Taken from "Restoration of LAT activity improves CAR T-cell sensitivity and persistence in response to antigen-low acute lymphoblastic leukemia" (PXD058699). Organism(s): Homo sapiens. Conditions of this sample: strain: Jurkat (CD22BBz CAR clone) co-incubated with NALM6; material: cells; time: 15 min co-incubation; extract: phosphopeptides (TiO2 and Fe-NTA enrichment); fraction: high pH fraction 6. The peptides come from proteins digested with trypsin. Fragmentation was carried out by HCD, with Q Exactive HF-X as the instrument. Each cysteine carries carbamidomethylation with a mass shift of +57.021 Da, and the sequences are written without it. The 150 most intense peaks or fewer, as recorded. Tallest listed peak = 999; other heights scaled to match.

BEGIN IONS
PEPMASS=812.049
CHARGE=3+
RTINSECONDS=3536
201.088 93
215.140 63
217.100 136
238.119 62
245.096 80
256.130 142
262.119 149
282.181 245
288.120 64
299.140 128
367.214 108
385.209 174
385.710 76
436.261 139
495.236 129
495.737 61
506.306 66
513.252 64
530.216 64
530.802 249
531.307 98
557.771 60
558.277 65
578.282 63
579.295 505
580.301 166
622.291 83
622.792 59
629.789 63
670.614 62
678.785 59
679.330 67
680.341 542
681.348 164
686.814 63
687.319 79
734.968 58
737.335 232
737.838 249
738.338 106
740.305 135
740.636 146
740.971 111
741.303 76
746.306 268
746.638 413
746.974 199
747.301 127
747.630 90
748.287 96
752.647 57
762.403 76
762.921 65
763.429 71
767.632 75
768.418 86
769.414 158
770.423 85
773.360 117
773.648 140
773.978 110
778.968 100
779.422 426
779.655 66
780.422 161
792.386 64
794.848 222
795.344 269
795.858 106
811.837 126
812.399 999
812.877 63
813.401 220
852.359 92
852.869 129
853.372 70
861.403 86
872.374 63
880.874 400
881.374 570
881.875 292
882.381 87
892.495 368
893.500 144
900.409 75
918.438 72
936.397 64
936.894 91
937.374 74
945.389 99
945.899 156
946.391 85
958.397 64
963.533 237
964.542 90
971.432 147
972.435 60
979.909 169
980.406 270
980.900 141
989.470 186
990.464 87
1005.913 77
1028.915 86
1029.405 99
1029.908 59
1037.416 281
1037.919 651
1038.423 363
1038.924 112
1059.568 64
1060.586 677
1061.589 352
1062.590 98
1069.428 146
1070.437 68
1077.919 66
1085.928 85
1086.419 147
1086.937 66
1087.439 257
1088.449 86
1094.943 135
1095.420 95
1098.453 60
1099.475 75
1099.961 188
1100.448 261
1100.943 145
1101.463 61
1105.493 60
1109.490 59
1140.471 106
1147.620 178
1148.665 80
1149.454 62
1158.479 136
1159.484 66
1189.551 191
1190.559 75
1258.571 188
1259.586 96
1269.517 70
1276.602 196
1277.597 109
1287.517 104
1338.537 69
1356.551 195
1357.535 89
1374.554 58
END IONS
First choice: ELER(+6)EES(ph)GAAESPALVTPDSEK(+4) [confident, 99%]
Modified residues: a heavy SILAC label on R4, phosphorylation on S7 and a SILAC label on K22 | Chemical formula: C91[13C]6H155[2H]4N26O44P | Calculated mass: 2433.1193 Da | Cleavages seen: 10 of 21 | Protein: Protein KTI12 homolog (KTI12, Q96EK9)
Peak identities:
mz,ion
215.140,a2
238.119,int SPA-H2O
256.130,int SPA
282.181,int PAL
288.120,int AES
367.214,y3
495.236,b9-H3PO4^2
495.737,b9-H3PO4^2 isotope
530.802,y10^2
531.307,y10^2 isotope
579.295,y5
580.301,y5 isotope
680.341,y6
681.348,y6 isotope
687.319,b13-H3PO4^2
792.386,b6
861.403,b7-H3PO4
892.495,y8
893.500,y8 isotope
963.533,y9
964.542,y9 isotope
989.470,b9-H3PO4
1060.586,y10
1061.589,y10 isotope
1062.590,y10 2nd isotope
1069.428,b9-H2O
1070.437,b9-H2O isotope
1087.439,b9
1088.449,b9 isotope
1140.471,b10-H2O
1147.620,y11
1158.479,b10
1159.484,b10 isotope
1189.551,b11-H3PO4
1190.559,b11-H3PO4 isotope
1269.517,b11-H2O
1287.517,b11
1356.551,b12-H2O
1357.535,b12-NH3
1374.554,b12